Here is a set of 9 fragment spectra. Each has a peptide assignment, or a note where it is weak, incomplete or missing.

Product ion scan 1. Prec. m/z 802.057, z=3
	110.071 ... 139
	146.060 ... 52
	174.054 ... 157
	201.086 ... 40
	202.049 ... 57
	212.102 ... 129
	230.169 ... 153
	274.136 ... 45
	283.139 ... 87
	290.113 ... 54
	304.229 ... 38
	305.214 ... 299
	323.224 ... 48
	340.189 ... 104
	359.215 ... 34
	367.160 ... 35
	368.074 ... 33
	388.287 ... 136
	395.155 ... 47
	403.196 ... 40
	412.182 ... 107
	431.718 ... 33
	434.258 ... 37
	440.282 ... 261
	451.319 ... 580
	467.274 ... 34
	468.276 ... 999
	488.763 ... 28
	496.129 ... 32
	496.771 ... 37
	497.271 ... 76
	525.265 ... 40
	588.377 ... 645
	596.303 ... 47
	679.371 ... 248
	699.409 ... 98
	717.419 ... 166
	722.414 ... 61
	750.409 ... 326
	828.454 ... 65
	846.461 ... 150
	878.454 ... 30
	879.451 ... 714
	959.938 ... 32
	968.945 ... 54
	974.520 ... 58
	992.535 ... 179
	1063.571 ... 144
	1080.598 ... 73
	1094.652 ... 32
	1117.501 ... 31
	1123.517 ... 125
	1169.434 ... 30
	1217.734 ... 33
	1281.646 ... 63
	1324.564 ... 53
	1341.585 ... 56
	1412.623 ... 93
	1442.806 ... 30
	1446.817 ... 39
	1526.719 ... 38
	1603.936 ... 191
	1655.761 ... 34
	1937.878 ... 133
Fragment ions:
110.07: immonium H
201.09: internal AE
212.10: internal PN
283.14: internal PNA
290.11: internal AW[+31.9898]
305.21: whole tag
359.22: y3++
368.07: internal W[+31.9898]C[+45.9877]
403.20: internal LAW[+31.9898]
412.18: internal PNAE
440.28: a1
451.32: y1
468.28: b1
496.13: internal W[+31.9898]C[+45.9877]Q
525.27: internal PNAEL
588.38: y2
596.30: internal PNAELA
679.37: b3
699.41: y3-H2O
717.42: y3
722.41: a4
750.41: b4
828.45: y4-H2O
846.46: y4
879.45: b5
959.94: y13-H2O++
968.95: y13++
974.52: y5
992.54: b6
1063.57: b7
1123.52: y6
1281.65: b8
1324.56: y7-NH3
1341.59: y7
1412.62: y8
Best candidate: [+304.2071]-YPNAELAW[+31.9898]C[+45.9877]QEEHK[+304.2071] (confidence 40%)

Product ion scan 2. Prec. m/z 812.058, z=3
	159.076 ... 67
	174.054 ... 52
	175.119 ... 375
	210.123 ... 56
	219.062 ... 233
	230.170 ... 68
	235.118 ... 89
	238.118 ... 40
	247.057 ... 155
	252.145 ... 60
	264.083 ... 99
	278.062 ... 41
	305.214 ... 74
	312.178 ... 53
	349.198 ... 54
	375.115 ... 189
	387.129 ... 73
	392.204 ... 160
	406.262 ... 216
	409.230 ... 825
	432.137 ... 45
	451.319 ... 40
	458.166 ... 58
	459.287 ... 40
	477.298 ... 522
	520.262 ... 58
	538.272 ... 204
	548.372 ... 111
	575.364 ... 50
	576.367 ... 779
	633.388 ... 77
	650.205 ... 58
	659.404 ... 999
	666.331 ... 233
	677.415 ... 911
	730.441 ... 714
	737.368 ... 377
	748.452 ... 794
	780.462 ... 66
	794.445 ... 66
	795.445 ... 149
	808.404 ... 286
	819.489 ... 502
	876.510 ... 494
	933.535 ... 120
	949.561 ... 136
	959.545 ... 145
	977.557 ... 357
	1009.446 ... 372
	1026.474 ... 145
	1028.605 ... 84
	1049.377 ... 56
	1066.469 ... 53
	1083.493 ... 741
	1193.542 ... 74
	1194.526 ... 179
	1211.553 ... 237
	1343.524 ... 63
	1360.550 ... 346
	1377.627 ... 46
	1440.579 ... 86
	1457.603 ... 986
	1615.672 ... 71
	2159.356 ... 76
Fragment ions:
159.08: internal GT
175.12: y1
219.06: internal PC[+45.9877]-CO
235.12: internal PH
247.06: internal PC[+45.9877]
278.06: internal C[+45.9877]Q
305.21: whole tag
312.18: y2
375.12: internal PC[+45.9877]Q
392.20: y3-NH3
406.26: b1
409.23: y3
432.14: internal PC[+45.9877]QG
459.29: b2-H2O
477.30: b2
520.26: y4-H2O
538.27: y4
548.37: a3
576.37: b3
650.21: internal PC[+45.9877]QGW[+31.9898]
659.40: b4-H2O
666.33: y5
677.42: b4
730.44: b5-H2O
737.37: y6
748.45: b5
808.40: y7
819.49: b6
876.51: b7
949.56: a8
959.55: b8-H2O
977.56: b8
1009.45: y8-NH3
1026.47: y8
1066.47: y9-NH3
1083.49: y9
1193.54: y10-H2O
1194.53: y10-NH3
1211.55: y10
1343.52: y11-NH3
1360.55: y11
1440.58: y12-NH3
1457.60: y12
1615.67: y14
Best candidate: [+304.2071]-TAVTAAGTPC[+45.9877]QGW[+31.9898]AAQEPHR (confidence 40%)

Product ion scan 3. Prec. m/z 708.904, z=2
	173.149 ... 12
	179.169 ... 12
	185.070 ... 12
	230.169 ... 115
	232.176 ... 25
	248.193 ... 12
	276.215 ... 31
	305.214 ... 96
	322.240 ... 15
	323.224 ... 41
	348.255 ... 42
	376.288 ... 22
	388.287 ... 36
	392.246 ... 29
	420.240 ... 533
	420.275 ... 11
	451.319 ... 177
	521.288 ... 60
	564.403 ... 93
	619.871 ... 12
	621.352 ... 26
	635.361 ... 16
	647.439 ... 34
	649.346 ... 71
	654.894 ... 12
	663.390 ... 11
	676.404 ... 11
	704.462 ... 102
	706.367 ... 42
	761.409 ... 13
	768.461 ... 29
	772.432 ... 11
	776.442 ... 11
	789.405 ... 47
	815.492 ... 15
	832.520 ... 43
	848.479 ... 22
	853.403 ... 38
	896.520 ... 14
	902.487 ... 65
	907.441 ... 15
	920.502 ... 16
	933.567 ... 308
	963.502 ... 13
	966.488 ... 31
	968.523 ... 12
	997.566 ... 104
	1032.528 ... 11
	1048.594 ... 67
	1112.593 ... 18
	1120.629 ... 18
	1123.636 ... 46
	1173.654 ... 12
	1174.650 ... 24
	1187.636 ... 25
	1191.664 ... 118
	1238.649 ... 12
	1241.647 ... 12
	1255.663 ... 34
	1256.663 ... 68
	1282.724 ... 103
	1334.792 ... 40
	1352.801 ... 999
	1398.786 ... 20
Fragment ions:
305.21: whole tag
392.25: a1
420.24: b1
451.32: y1
521.29: b2
564.40: y2
621.35: a3
647.44: y3-CH4SO
649.35: b3
704.46: y4-CH4SO
706.37: b4
768.46: y4
789.41: b5-CH4SO
832.52: y5-CH4SO
853.40: b5
896.52: y5
902.49: b6-CH4SO
933.57: y6-CH4SO
966.49: b6
997.57: y6
Best candidate: [+304.2071]-N[+0.9840]TQGM[+15.9949]LK[+304.2071] (confidence 99%)

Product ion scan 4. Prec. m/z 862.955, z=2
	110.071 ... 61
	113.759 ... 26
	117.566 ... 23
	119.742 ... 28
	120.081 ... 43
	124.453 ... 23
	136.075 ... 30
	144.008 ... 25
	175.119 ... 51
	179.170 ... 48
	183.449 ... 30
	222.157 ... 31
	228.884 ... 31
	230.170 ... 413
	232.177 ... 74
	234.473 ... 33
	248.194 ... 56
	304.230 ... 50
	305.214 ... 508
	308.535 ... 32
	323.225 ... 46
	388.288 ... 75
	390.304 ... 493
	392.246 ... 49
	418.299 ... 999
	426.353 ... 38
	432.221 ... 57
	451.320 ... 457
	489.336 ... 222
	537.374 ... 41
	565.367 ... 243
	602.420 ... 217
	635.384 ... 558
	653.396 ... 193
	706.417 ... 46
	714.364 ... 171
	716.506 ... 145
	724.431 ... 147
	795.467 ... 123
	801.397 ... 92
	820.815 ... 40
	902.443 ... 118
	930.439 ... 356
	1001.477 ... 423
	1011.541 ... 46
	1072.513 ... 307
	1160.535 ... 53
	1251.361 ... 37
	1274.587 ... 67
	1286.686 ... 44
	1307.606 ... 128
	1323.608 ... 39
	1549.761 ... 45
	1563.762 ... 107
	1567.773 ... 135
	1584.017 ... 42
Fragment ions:
120.08: immonium F
305.21: whole tag
390.30: a1
418.30: b1
451.32: y1
537.37: a2
565.37: b2
635.38: y2-H2O
653.40: y2
706.42: y3-H2O
714.36: b3
724.43: y3
795.47: y4
801.40: b4
902.44: a5
930.44: b5
1001.48: b6
1011.54: y6
1072.51: b7
1160.54: y7
1274.59: b8
1307.61: y8
Best candidate: [+304.2071]-IFC[+45.9877]SEAAW[+15.9949]K[+304.2071] (confidence 40%)

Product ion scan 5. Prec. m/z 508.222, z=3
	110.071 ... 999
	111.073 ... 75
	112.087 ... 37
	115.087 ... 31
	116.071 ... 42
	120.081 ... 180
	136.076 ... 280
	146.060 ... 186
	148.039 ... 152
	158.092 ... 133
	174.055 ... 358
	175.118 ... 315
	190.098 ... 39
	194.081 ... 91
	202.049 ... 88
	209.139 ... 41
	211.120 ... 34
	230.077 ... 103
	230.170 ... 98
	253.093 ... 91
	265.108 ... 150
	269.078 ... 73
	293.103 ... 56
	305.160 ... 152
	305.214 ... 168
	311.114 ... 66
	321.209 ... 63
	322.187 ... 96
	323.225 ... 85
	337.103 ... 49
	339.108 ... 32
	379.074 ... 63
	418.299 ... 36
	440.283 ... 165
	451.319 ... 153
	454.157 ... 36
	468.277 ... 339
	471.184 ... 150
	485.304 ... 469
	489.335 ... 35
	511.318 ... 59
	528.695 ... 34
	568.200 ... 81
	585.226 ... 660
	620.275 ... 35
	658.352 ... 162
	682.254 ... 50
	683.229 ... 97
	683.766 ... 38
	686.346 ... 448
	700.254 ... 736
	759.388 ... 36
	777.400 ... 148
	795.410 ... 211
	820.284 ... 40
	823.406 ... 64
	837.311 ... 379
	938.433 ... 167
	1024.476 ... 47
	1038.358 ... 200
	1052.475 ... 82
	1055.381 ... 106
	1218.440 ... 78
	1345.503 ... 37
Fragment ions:
110.07: immonium H
111.07: immonium H iso1
112.09: immonium R-NH3
120.08: immonium F
136.08: immonium Y
158.09: y1-NH3
175.12: y1
230.08: internal DN
253.09: internal HD
305.16: y2-NH3
305.21: whole tag
322.19: y2
379.07: internal DNC[+45.9877]
440.28: a1
454.16: y3-NH3
468.28: b1
471.18: y3
568.20: y4-NH3
585.23: y4
658.35: a2
683.23: y5-NH3
686.35: b2
700.25: y5
795.41: a3
820.28: y6-NH3
823.41: b3
837.31: y6
938.43: b4
1024.48: a5
1038.36: y7-NH3
1052.48: b5
1055.38: y7
Best candidate: [+304.2071]-YW[+31.9898]HDNC[+45.9877]FR (confidence 40%)

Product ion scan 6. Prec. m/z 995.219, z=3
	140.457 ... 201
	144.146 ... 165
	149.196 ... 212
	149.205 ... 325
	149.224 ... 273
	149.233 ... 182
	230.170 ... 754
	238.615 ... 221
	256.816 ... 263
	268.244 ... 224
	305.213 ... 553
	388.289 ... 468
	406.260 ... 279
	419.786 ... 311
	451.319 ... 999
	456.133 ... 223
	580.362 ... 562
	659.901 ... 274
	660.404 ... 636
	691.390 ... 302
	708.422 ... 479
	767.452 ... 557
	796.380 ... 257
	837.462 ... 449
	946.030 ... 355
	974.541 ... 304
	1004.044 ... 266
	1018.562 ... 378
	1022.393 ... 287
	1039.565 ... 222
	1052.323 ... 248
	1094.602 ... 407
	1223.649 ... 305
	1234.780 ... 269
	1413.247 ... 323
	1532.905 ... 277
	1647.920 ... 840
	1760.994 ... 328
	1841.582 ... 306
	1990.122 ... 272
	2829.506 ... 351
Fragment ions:
305.21: whole tag
406.26: b1
419.79: b2++
451.32: y1
580.36: y2
659.90: b6++
691.39: y3-NH3
708.42: y3
837.46: y4
1094.60: y7
1223.65: y8
1532.91: b8
1647.92: b9
1760.99: b10
Best candidate: [+304.2071]-TK[+304.2071]LE[-18.0106]QQVDDLEGSLEQEK[+304.2071] (confidence 80%)

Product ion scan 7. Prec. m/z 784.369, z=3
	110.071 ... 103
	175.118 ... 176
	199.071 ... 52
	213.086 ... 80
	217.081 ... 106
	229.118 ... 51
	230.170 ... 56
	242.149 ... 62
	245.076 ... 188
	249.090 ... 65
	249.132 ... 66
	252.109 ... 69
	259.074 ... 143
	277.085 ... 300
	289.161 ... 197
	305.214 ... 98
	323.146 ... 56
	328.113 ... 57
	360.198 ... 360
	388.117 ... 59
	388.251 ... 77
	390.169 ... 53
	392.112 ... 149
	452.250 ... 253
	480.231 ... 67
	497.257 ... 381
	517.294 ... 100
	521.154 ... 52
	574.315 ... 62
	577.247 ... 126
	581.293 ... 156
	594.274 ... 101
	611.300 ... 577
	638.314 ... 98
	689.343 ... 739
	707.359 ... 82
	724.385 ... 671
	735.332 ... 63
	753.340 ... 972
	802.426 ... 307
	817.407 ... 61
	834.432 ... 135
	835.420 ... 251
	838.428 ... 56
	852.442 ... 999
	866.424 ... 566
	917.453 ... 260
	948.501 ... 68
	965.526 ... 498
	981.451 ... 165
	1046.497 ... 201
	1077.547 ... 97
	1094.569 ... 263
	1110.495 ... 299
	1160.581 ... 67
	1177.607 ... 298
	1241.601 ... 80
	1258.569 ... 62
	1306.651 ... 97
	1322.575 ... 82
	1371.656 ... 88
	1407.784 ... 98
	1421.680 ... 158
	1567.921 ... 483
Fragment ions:
110.07: immonium H
175.12: y1
289.16: y2
305.21: whole tag
452.25: b1
517.29: b2-CH4SO
574.32: b3-CH4SO
581.29: b2
638.31: b3
689.34: b4-CH4SO
735.33: b4-H2O
753.34: b4
802.43: b5-CH4SO
838.43: a5
866.42: b5
917.45: b6-CH4SO
981.45: b6
1046.50: b7-CH4SO
1110.50: b7
1241.60: y10
Best candidate: [+304.2071]-M[+15.9949]EGDLN[+0.9840]EMEIQLNHSNR (confidence 99%)

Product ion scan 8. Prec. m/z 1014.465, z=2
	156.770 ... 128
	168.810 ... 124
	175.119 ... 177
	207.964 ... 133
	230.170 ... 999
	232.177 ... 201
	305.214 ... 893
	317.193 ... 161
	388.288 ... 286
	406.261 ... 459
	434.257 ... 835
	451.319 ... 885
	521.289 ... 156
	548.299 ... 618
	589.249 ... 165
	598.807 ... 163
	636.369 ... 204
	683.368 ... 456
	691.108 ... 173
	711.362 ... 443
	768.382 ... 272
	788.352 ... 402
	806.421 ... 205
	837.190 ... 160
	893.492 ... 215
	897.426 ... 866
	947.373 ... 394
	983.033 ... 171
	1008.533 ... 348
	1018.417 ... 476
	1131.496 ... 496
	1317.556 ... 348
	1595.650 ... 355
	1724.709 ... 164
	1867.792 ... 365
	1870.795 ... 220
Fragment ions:
305.21: whole tag
406.26: a1
434.26: b1
451.32: y1
548.30: b2
683.37: a3
711.36: b3
768.38: b4
897.43: b5
947.37: y5
1018.42: y6
1131.50: y7
1317.56: y9
Best candidate: [+304.2071]-ENYGELAD[-18.0106]C[+45.9877]C[+45.9877]TK[+304.2071] (confidence 30%); else [+304.2071]-ENYGELADC[+45.9877]C[+45.9877]T[-18.0106]K[+304.2071] (confidence 10%)

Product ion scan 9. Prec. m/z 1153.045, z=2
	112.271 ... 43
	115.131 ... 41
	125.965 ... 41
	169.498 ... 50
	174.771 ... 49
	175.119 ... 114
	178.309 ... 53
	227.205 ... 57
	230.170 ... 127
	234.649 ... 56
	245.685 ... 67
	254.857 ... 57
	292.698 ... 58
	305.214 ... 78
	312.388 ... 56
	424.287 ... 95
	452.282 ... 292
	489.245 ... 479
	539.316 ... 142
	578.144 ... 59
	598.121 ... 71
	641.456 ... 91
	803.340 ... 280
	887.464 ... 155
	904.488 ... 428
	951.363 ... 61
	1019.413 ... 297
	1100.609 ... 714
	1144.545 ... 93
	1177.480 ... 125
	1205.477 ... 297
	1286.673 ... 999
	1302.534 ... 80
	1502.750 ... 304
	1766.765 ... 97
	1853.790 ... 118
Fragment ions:
175.12: y1
305.21: whole tag
424.29: a1
452.28: b1
489.25: y3-NH3
539.32: b2
803.34: b4
887.46: y7-NH3
904.49: y7
1019.41: b6
1100.61: y9
1177.48: a8
1205.48: b8
1286.67: y11
1302.53: b9
1502.75: y13
1766.77: y15
1853.79: y16
Best candidate: [+304.2071]-FSC[+45.9877]DTDGEPVPTVTW[+31.9898]LR (confidence 35%)

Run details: The specimen is from Mus musculus. The protein sample was treated with trypsin for digestion. For these measurements the instrument was Orbitrap Fusion Lumos.